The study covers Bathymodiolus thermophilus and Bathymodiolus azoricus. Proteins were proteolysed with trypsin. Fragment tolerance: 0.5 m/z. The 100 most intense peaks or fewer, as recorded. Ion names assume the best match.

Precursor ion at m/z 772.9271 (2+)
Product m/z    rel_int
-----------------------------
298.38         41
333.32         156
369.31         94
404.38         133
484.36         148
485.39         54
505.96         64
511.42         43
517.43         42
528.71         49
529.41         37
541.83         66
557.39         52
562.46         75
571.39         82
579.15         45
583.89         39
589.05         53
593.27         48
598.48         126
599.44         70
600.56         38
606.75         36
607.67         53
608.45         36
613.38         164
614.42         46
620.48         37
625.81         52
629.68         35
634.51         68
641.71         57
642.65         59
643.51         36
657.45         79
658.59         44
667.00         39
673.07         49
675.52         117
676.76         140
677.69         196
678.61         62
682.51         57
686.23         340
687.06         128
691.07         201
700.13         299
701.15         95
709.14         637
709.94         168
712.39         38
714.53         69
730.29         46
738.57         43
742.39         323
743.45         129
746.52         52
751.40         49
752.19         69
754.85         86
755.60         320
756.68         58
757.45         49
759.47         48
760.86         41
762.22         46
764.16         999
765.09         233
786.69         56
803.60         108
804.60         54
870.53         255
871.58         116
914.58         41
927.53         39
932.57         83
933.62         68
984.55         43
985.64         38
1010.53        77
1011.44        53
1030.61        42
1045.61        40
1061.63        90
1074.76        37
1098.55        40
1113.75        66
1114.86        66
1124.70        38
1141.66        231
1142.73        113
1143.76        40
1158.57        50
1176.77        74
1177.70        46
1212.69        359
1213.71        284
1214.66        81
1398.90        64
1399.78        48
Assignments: y2 = 333.32 | b3 = 369.31 | y3 = 404.38 | b4 = 484.36 | b4+i = 485.39 | y4 = 517.43 | b10^2 = 571.39 | b5 = 613.38 | b5+i = 614.42 | y6-18 = 657.45 | y6-18+i = 658.59 | y6 = 675.52 | b12^2 = 700.13 | b6 = 742.39 | b6+i = 743.45 | precursor-18^2 = 764.16 | y7 = 803.60 | y7+i = 804.60 | b7 = 870.53 | b7+i = 871.58 | y8-18 = 914.58 | b8 = 927.53 | y8 = 932.57 | b9-18 = 1010.53 | b9-18+i = 1011.44 | y9 = 1061.63 | b10-17 = 1124.70 | b10 = 1141.66 | b10+i = 1142.73 | y10-18 = 1158.57 | b11 = 1212.69 | b11+i = 1213.71 | b12 = 1398.90 | b12+i = 1399.78
Possible identities:
  VIRDEEKGTIAWK | secure, 99%
Modified residues: none; Elemental formula: C69H113N19O21; Theoretical neutral mass: 1543.8358 Da; Intensity explained: 48%; Backbone bonds with an ion: 10 of 12